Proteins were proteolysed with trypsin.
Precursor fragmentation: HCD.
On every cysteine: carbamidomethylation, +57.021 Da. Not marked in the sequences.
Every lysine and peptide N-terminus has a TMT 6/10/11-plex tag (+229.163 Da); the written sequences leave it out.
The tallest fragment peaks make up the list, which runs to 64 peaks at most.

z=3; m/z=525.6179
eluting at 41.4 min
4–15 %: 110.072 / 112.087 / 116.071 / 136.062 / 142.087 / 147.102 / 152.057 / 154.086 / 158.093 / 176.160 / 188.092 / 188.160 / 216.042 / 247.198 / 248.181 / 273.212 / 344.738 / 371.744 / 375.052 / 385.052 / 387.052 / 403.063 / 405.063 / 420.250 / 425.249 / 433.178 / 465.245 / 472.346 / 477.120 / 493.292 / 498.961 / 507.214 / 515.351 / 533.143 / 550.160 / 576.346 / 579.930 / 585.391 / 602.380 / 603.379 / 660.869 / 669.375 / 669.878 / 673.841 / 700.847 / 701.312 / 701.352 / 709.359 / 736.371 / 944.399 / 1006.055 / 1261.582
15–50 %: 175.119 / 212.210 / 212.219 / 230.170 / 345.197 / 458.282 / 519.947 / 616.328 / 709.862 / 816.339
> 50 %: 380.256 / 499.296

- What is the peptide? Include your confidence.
  DLY[+79.9663]DAGVKR (prob. 0.99)

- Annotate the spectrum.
  immonium R-NH3 at 112.087, y1-NH3 at 158.093, y1 at 175.119, immonium Y(ph) at 216.042, intact tag at 230.170, y4²⁺ at 344.738, b1 at 345.197, y5-NH3²⁺ at 371.744, y5²⁺ at 380.256, b2 at 458.282, y2-NH3 at 515.351, prec-NH3³⁺ at 519.947, int. AGVK at 585.391, b3 at 701.312, b4 at 816.339, b6 at 944.399

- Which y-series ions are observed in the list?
  y1, y4 and y5.

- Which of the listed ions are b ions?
  b1, b2, b3, b4 and b6.

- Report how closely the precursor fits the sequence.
  Error in ppm: +3.0 (calculated m/z 525.6163).